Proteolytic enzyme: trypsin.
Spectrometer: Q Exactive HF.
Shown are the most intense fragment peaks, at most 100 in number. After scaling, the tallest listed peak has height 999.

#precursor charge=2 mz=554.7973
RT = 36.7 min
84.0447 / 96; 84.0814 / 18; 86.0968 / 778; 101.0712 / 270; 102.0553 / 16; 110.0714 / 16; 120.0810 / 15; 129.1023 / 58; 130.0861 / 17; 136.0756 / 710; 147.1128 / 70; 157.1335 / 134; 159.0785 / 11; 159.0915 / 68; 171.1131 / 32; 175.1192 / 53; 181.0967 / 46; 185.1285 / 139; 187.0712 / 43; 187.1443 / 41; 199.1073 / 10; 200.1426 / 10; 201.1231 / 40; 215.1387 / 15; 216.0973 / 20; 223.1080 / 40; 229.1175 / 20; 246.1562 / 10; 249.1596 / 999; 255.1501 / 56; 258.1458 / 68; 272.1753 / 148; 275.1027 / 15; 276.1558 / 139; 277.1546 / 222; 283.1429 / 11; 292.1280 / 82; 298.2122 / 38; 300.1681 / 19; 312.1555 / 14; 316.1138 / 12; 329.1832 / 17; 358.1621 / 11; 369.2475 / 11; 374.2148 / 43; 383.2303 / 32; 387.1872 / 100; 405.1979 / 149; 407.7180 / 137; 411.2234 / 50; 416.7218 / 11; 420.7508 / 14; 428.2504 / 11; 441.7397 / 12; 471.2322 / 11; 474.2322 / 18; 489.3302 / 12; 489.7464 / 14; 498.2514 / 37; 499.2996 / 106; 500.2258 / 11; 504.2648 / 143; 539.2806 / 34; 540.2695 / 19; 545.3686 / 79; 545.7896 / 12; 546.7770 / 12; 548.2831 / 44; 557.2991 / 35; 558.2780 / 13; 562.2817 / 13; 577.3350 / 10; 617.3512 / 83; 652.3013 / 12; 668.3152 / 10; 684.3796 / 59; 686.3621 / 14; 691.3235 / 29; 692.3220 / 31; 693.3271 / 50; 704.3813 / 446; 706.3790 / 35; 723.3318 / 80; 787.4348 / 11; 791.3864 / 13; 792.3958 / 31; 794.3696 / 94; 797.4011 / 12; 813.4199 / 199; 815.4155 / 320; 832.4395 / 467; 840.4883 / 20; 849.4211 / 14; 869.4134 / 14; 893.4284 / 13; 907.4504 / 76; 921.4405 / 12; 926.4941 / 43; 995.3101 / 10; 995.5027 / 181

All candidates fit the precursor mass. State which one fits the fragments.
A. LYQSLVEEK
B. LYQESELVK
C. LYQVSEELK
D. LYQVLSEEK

A, LYQSLVEEK. A count of matched b and y ions gives 11 for A, 7 for B, 7 for C and 9 for D.

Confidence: 99%
Explained peaks: 84.0447 = imm(E-H2O), 84.0814 = imm(K-NH3), 86.0968 = imm(L/I), 101.0712 = imm(Q), 102.0553 = imm(E), 129.1023 = y1-H2O, 130.0861 = y1-NH3, 136.0756 = imm(Y), 147.1128 = y1, 201.1231 = int(SL), 216.0973 = int(QS), 229.1175 = int(VE), 249.1596 = a2, 258.1458 = y2-H2O, 276.1558 = y2, 277.1546 = b2, 292.1280 = int(YQ), 329.1832 = int(QSL), 358.1621 = int(VEE), 387.1872 = y3-H2O, 405.1979 = y3, 407.7180 = y7-H2O++, 416.7218 = y7++, 428.2504 = int(QSLV), 474.2322 = b4-H2O, 489.7464 = y8-NH3++, 498.2514 = y8++, 504.2648 = y4, 545.7896 = parent-H2O++, 617.3512 = y5, 704.3813 = y6, 832.4395 = y7, 995.5027 = y8